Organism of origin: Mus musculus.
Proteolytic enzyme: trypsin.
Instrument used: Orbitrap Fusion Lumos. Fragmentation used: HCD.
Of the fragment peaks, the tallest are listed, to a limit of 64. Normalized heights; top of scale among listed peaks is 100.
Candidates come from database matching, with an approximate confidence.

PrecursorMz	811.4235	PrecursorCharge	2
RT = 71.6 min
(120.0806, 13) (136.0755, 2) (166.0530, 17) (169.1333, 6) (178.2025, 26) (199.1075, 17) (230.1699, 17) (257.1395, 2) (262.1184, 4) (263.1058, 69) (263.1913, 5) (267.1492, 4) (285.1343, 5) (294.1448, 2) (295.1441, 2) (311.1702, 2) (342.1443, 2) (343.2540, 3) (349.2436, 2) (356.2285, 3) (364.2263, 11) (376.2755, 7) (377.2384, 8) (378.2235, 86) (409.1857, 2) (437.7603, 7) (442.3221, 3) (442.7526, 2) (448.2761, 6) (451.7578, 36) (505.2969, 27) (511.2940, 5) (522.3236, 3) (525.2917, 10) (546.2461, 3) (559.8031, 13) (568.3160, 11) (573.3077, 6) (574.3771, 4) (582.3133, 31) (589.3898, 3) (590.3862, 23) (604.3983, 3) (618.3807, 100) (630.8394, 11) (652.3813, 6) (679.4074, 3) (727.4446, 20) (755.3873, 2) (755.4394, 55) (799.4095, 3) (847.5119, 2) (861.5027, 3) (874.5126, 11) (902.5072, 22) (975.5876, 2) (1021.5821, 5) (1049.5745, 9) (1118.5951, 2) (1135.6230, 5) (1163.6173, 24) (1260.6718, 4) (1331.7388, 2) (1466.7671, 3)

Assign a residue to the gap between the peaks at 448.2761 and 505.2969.
Observed difference: 57.0208. Matching residue: glycine (G). Residue mass: 57.0215.

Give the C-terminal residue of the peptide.
M (methionine).

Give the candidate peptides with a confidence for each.
[+229.1629]-FAGLHFFNPVPM[+15.9949]
Confidence in the match: fairly confident, 90%
Could also be: [+229.1629]-FAGLHFFNPVP[+15.9949]M, doubtful, 10%
Positional isomers that this scan does not fully resolve.

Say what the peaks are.
166.05 is y(1), 263.11 is y(2), 377.24 is b(1), 448.28 is b(2), 505.30 is b(3), 618.38 is b(4), 755.44 is b(5), 902.51 is b(6), 451.76 is b(6)^2+, 1049.57 is b(7), 525.29 is b(7)^2+, 1163.62 is b(8), 582.31 is b(8)^2+, 1260.67 is b(9), 630.84 is b(9)^2+, 199.11 is y(2)-CH4SO, 442.75 is b(6)-H2O^2+, 573.31 is b(8)-H2O^2+, 349.24 is a(1), 590.39 is a(4), 727.44 is a(5), 874.51 is a(6), 1021.58 is a(7), 1135.62 is a(8), 257.14 is int. HF-CO, 262.12 is int. FN, 267.15 is int. FF-CO, 285.13 is int. HF, 295.14 is int. FF, 311.17 is int. NPV, 409.19 is int. FFN, 546.25 is int. HFFN, 120.08 is imm F, 230.17 is intact tag

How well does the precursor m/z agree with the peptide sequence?
The computed m/z is 811.4236; the error is therefore -0.1 ppm.

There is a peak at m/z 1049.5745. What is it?
At m/z 1049.5745: b(7), corresponding to the first 7 residues (FAGLHFF), charge 1+.

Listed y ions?
y1 and y2.

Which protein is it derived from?
Hydroxyacyl-coenzyme A dehydrogenase, mitochondrial (Hadh, Q61425), residues 166 to 177.